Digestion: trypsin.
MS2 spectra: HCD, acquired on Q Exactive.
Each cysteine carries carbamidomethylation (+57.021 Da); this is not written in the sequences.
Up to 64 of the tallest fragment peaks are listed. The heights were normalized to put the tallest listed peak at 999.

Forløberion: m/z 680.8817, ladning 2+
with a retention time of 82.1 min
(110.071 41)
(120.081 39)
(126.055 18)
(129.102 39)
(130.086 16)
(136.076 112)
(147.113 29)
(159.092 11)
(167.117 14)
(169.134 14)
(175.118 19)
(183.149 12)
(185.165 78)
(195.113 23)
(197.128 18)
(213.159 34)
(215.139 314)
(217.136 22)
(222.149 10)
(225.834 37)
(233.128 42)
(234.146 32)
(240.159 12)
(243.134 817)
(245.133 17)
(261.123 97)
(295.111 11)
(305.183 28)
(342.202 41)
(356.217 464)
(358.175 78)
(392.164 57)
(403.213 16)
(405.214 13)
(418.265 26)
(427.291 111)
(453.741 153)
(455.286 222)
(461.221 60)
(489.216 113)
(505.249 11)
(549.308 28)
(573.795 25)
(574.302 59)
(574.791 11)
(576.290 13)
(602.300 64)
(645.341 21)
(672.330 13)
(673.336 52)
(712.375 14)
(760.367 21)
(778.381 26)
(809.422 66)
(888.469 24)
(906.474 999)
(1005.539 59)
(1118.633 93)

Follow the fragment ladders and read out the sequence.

Neutral mass 1359.749 Da (precursor m/z 680.8817, 2+).

y series (read from the C-terminus; start 19.018, water plus a proton):
y1 147.113: +128.095 = K
y2 234.146: +87.033 = S
y3 305.183: +71.037 = A
y4 418.265: +113.082 = L/I
y5 549.308: +131.043 = M
y6 712.375: +163.067 = Y
y7 809.422: +97.047 = P
y8 906.474: +97.052 = P
y9 1005.539: +99.065 = V
y10 1118.633: +113.094 = L/I
Delta (MH+ - last y): 242.12 = possibly E + L/I, or K + N (order not shown)

b-ion ladder, read starting at the N-terminus, from a single proton (1.007):
b2 243.134: +242.127 = possibly E + L/I, or K + N (order not shown)
b3 356.217: +113.083 = L/I
b4 455.286: +99.069 = V

So far the sequence reads (242.127 Da)LVPPYMLASK, with masses in place of the unread parts. Each L may be isoleucine.

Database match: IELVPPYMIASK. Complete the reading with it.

- IE: calculated 242.127, observed 242.127
The peptide's calculated mass is 1359.747 Da.

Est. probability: 99%
Identified fragments:
m/z 147.113: y1
m/z 234.146: y2
m/z 305.183: y3
m/z 418.265: y4
m/z 549.308: y5
m/z 712.375: y6
m/z 809.422: y7
m/z 405.214: y7^2
m/z 906.474: y8
m/z 453.741: y8^2
m/z 1005.539: y9
m/z 1118.633: y10
m/z 243.134: b2
m/z 356.217: b3
m/z 455.286: b4
m/z 129.102: y1-18
m/z 130.086: y1-17
m/z 888.469: y8-18
m/z 215.139: a2
m/z 427.291: a4
m/z 167.117: PP-28 internal
m/z 169.134: VP-28 internal
m/z 185.165: LV-28 internal
m/z 195.113: PP internal
m/z 197.128: VP internal
m/z 213.159: LV internal
m/z 217.136: MI-28 internal
m/z 233.128: PY-28 internal
m/z 245.133: MI internal
m/z 261.123: PY internal
m/z 295.111: YM internal
m/z 342.202: ELV internal
m/z 358.175: PPY internal
m/z 392.164: PYM internal
m/z 489.216: PPYM internal
m/z 505.249: PYMI internal
m/z 602.300: PPYMI internal
m/z 673.336: PPYMIA internal
m/z 136.076: immonium Y